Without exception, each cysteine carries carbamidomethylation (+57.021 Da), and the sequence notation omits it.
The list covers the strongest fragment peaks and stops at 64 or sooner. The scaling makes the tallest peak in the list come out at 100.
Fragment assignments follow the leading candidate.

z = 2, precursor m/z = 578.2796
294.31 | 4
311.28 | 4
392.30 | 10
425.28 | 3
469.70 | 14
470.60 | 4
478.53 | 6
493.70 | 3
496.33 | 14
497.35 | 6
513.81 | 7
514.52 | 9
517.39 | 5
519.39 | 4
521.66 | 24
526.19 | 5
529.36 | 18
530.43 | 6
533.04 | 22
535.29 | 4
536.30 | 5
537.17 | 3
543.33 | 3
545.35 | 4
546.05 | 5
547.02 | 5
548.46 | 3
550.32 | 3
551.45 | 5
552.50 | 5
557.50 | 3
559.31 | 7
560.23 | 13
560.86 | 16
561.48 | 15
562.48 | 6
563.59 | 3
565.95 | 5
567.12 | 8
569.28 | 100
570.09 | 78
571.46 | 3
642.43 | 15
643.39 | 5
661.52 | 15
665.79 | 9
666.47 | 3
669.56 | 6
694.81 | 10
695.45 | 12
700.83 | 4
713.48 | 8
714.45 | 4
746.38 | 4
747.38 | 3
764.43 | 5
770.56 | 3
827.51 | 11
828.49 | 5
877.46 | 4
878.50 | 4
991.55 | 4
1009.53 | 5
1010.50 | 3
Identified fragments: 311.28 (b3-H2O); 392.30 (y3); 425.28 (b4-H2O); 496.33 (b5-H2O); 529.36 (y4); 530.43 (y4 isotope); 569.28 (prec-H2O²⁺); 642.43 (y5); 643.39 (y5 isotope); 695.45 (y6-H2O); 713.48 (y6); 714.45 (y6 isotope); 746.38 (b7-H2O); 764.43 (b7); 827.51 (y7); 828.49 (y7 isotope); 991.55 (b9-H2O)
Possible sequences:
1) EAQNALHNMK [0.99]
Modifications: none
Elemental formula: C47H78N16O16S
Calculated monoisotopic mass: 1154.5502 Da
Cleavages seen: 5 of 9
Source protein: CUGBP Elav-like family member 1 (CELF1, Q92879)
Location: 74-83
Organism: Homo sapiens
Measured neutral mass: 1154.545 Da

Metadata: Organism(s): Homo sapiens. Sample details: strain: MCF-10A; material: cells, GFP-CELF1 immunoprecipitate gel band; genotype: overexpression of GFP-tagged wild-type CELF1; extract: trypsin digest. The proteins underwent trypsin digestion. Acquisition details: instrument Orbitrap Fusion Lumos, fragmentation CID. Fragment m/z values are accurate only to about 0.5.